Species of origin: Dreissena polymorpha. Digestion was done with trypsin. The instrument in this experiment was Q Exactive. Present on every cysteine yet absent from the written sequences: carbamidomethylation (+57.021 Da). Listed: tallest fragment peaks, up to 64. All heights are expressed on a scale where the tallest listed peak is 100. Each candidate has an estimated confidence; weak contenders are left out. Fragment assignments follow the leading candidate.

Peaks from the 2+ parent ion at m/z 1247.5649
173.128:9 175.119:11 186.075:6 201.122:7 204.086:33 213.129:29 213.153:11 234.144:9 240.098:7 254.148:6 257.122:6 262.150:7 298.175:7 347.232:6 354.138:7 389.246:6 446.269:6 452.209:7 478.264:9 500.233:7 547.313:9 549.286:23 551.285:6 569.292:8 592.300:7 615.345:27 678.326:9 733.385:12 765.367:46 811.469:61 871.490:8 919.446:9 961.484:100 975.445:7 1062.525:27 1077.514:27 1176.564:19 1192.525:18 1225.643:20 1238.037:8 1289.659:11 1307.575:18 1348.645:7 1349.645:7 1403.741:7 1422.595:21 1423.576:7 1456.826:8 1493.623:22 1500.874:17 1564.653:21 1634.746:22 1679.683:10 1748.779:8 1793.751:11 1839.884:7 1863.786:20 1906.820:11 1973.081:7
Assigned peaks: 234.144 y2, 347.232 y3, 549.286 y5, 678.326 y6, 765.367 y7, 961.484 y9, 1062.525 y10, 1176.564 y11, 1289.659 y12, 1634.746 y15, 1748.779 y16, 1863.786 y17, 975.445 b9, 298.175 b3-H2O, 500.233 b5-H2O
Interpretation: TTLDSLDNDDDLNTPVSESDLSK
P(correct): 99%
Theoretical neutral mass: 2493.1242 Da
Mass error: -3.6 ppm
Backbone bonds with an ion: 13 of 22
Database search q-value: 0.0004
Source protein: non-specific serine/threonine protein kinase (DPMN_027038, A0A9D4LWA3)
Organism: Dreissena polymorpha
Residues the ladder does not order: T1-L6, P15-V16, S19-D20, S22-K23